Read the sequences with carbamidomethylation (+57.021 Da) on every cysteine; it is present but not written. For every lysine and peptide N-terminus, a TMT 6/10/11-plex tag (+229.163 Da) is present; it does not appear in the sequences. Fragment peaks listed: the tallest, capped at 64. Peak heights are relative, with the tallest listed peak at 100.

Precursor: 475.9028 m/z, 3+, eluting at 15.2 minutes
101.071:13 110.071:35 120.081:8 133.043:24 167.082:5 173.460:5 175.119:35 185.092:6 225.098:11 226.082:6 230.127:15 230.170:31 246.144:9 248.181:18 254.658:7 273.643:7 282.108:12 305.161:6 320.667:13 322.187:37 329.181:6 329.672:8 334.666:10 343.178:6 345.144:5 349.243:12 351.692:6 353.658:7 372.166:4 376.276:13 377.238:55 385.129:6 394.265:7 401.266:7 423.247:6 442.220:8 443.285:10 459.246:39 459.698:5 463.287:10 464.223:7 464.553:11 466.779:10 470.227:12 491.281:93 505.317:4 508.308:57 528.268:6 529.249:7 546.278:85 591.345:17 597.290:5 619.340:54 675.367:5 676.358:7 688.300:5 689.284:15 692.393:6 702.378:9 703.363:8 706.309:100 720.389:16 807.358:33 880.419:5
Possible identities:
- FNQTCSHFR: 0.99
Formula: C59[13C]4H93N18[15N]O17S
Theoretical neutral mass: 1424.6822 Da
Bonds covered: 8 of 8
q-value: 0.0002
Observed mass: 1424.687 Da
Stretches of unproven order: none
Peak identities: 101.071 is imm. Q, 110.071 is imm. H, 120.081 is imm. F, 133.043 is imm. C(cam), 175.119 is y1, 225.098 is internal-SH, 230.127 is y3^2, 230.170 is tag ion, 273.643 is y4^2, 305.161 is y2-NH3, 322.187 is y2, 345.144 is y5-NH3^2, 349.243 is a1, 353.658 is y5^2, 372.166 is internal-SHF, 377.238 is b1, 385.129 is internal-CSH, 442.220 is y3-NH3, 459.246 is y3, 459.698 is y7-NH3^2, 463.287 is a2, 470.227 is precursor-NH3^3, 491.281 is b2, 528.268 is y4-H2O, 529.249 is y4-NH3, 546.278 is y4, 591.345 is a3, 619.340 is b3, 688.300 is y5-H2O, 689.284 is y5-NH3, 692.393 is a4, 702.378 is b4-H2O, 703.363 is b4-NH3, 706.309 is y5, 720.389 is b4, 807.358 is y6, 880.419 is b5

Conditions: Organism of origin: Homo sapiens. The sample: material: sperm from semen; clinical group: normal. Enzyme: trypsin. Instrument used: Orbitrap Fusion. Fragmentation used: HCD.